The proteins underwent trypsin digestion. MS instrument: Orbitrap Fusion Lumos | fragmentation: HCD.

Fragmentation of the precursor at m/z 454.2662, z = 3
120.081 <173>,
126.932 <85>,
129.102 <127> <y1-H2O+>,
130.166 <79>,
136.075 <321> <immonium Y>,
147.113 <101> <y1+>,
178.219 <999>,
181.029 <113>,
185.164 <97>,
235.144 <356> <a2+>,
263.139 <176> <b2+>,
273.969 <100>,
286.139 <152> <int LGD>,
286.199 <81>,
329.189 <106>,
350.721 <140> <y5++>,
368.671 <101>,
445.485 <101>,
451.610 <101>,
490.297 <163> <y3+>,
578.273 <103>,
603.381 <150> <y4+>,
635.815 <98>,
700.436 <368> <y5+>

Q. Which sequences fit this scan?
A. VYLGDIPLK(+114.04)TK
Conf.: confident

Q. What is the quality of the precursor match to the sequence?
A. theoretical_mz=454.2660; error=+0.4 ppm.

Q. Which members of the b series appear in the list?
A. b2.